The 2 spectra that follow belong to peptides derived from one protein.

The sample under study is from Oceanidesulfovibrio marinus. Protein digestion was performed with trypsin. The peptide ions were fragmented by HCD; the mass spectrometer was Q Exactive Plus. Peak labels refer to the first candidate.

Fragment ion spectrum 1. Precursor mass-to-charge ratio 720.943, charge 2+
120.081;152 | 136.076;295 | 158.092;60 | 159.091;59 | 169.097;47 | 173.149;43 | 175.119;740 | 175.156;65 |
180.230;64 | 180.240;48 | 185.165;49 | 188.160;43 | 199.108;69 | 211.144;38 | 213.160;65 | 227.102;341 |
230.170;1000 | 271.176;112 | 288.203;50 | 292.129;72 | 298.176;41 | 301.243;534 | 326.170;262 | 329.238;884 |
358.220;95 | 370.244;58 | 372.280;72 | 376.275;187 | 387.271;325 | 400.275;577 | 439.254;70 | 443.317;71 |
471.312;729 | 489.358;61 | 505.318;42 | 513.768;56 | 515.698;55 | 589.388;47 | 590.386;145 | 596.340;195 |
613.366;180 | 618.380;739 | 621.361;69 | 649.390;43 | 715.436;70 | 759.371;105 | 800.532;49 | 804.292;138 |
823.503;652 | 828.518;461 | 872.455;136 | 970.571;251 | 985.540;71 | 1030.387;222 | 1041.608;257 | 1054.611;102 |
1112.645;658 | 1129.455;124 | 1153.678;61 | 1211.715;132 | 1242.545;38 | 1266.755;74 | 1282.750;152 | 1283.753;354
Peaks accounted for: 175.119 -> y1, 288.203 -> y2, 387.271 -> y3, 613.366 -> y5, 823.503 -> y7, 970.571 -> y8, 1041.608 -> y9, 1112.645 -> y10, 329.238 -> b1, 400.275 -> b2, 471.312 -> b3, 618.380 -> b4, 715.436 -> b5, 828.518 -> b6, 1054.611 -> b8, 1153.678 -> b9, 1266.755 -> b10, 158.092 -> y1-NH3, 271.176 -> y2-NH3, 370.244 -> y3-NH3, 596.340 -> y5-NH3, 301.243 -> a1, 372.280 -> a2, 443.317 -> a3, 590.386 -> a4, 185.165 -> internal VI-CO, 199.108 -> internal PE-CO, 211.144 -> internal PI, 213.160 -> internal VI, 227.102 -> internal PE, 326.170 -> internal PEV, 439.254 -> internal IPEV, 649.390 -> internal PIPEVI, 120.081 -> imm F, 230.170 -> intact tag
Matches:
* (tmt)-VAAFPIPEVIR (0.99)

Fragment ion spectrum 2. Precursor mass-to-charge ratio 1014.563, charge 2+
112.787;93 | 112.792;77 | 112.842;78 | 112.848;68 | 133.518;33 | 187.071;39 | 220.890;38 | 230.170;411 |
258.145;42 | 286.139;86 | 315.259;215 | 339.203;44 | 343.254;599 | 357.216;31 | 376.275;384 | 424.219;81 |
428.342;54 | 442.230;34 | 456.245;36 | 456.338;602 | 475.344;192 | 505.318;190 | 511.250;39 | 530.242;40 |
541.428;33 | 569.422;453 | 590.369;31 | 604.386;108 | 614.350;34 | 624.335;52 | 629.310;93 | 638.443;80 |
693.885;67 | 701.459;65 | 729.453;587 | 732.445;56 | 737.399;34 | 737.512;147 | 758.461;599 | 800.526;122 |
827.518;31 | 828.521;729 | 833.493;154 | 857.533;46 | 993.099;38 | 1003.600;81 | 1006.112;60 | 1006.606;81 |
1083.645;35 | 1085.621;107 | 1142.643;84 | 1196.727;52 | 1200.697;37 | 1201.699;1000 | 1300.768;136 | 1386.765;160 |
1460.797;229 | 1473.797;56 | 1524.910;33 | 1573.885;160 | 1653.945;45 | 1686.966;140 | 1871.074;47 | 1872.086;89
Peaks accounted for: 376.275 -> y1, 475.344 -> y2, 590.369 -> y3, 758.461 -> y5, 857.533 -> y6, 1085.621 -> y8, 1142.643 -> y9, 1386.765 -> y11, 693.885 -> y11²⁺, 1473.797 -> y12, 737.399 -> y12²⁺, 187.071 -> b2, 286.139 -> b3, 442.230 -> b5, 424.219 -> b5-H2O, 624.335 -> b7-H2O, 258.145 -> a3, 357.216 -> internal VGLS, 530.242 -> internal PFGPM, 629.310 -> internal PFGPMV, 230.170 -> intact tag
Matches:
* EGVVGLSPFGPMVPADVK(tmt) (0.90)

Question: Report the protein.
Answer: BMP family ABC transporter substrate-binding protein (DQK91_01575, A0A6P1ZQ49).

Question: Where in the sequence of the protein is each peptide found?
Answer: VAAFPIPEVIR (155-165), EGVVGLSPFGPMVPADVK (282-299).

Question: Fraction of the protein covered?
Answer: The peptides include 29 of the 356 residues of the protein (8%).